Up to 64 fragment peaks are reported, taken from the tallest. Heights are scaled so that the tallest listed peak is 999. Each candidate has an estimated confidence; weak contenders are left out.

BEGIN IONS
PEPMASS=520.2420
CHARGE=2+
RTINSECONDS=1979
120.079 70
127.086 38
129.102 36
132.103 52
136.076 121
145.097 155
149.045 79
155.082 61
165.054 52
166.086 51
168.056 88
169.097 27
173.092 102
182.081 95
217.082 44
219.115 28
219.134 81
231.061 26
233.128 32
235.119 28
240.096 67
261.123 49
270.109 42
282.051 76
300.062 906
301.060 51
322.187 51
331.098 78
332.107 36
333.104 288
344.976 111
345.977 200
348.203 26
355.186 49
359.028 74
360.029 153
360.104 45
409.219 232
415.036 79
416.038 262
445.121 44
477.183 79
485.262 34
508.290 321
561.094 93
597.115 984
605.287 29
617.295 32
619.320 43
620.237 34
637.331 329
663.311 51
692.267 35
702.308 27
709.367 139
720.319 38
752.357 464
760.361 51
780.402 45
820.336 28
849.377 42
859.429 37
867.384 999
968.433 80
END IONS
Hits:
* ATDDEVSRF, 99%
Calculated mass: 1038.4618 Da
Mass error: +7.3 ppm
Share of listed intensity explained: 38%
Bond coverage: 8 of 8
Species: Homo sapiens
Order not shown by the fragments: none
Explained peaks: [(166.086, "y_1"), (322.187, "y_2"), (409.219, "y_3"), (508.290, "y_4"), (637.331, "y_5"), (752.357, "y_6"), (867.384, "y_7"), (968.433, "y_8"), (173.092, "b_2"), (619.320, "y_5-H2O"), (849.377, "y_7-H2O"), (155.082, "b_2-H2O"), (270.109, "b_3-H2O"), (145.097, "a_2"), (332.107, "int TDD"), (360.104, "int DDE"), (120.079, "Imm-F")]

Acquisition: The analysed material came from Homo sapiens. Sample details: strain: C1R.B*35:01; material: B-lymphoblastoid cells; genotype: transfected with HLA-B*35:01; treatment: uninfected; extract: HLA class I peptides immunopurified with W6/32 antibody; fraction: pool 2. Undigested sample; no protease applied. Data were collected on Q Exactive.